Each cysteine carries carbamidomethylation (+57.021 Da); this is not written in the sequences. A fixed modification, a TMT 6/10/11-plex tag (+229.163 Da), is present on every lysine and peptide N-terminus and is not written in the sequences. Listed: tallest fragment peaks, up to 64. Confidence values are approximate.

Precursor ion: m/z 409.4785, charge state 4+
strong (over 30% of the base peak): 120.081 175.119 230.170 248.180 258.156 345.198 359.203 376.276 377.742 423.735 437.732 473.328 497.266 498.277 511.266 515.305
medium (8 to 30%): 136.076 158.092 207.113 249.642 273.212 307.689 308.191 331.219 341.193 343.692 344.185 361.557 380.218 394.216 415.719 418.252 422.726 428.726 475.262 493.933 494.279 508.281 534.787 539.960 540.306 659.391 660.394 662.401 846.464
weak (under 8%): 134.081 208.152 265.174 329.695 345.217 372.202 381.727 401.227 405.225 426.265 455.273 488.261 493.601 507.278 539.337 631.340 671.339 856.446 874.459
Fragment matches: 120.081 Imm-F | 158.092 y1-17 | 175.119 y1 | 230.170 whole tag | 249.642 y4-17^2 | 258.156 y4^2 | 307.689 y5^2 | 331.219 y2 | 341.193 internal PSR | 343.692 b4^2 | 394.216 b5^2 | 401.227 y3-17 | 405.225 precursor-17^4 | 418.252 y3 | 426.265 b2-17 | 428.726 b6-18^2 | 437.732 b6^2 | 475.262 y8^2 | 498.277 y4-17 | 511.266 b7^2 | 515.305 y4 | 540.306 b3-17 | 846.464 a6 | 856.446 b6-18 | 874.459 b6
Putative peptide: RGNETSFVPSRR
Conf.: 99%
Theoretical neutral mass: 1633.8851 Da
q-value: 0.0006
Protein match: Myosin-11 (MYH11, P35749)
Position in protein: 1930-1941
Protein's organism: Homo sapiens
Neutral mass: 1633.885 Da

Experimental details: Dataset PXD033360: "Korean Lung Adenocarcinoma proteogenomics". Species: Homo sapiens. Experimental condition: material: lung tissue; clinical group: never-smoker lung adenocarcinoma without EGFR or ALK alteration; extract: tryptic peptides, high-pH reversed-phase fraction, global proteome; fraction: 9. Digest: trypsin. MS2 spectra: HCD, acquired on Q Exactive.